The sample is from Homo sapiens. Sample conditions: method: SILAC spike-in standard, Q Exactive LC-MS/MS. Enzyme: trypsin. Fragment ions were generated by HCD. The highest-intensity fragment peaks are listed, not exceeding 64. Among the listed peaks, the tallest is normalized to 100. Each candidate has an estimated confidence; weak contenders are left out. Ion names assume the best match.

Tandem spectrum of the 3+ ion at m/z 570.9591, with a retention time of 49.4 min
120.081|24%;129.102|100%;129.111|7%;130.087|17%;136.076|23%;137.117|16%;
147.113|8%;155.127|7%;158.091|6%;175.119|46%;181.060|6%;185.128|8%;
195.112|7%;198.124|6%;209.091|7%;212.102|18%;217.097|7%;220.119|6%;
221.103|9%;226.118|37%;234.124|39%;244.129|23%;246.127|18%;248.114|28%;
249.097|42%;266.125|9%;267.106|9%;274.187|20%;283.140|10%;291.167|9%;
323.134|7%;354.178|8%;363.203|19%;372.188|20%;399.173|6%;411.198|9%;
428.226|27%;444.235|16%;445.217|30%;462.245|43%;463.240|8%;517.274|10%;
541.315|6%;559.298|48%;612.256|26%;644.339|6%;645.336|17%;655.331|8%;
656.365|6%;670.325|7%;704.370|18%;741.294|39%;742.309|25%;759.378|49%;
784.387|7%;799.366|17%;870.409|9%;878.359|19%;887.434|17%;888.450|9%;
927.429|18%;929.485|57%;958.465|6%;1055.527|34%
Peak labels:
y1-NH3	158.091
y1	175.119
b2-H2O	248.114
b2-NH3	249.097
b2	266.125
y2	274.187
internal PPPA	363.203
internal PAQN	411.198
b4-H2O	444.235
b4-NH3	445.217
b4	462.245
y4	517.274
b5	559.298
y5	645.336
y6	759.378
y7-NH3	870.409
y7	887.434
y8	958.465
y9	1055.527
Match: QHPVPPPAQNQNQ[+0.9840]VR (tentative, 60%); alternatively QHPVPPPAQNQN[+0.9840]QVR (doubtful, 35%)
Positional isomers that this scan does not fully resolve.
Observed mass: 1709.855 Da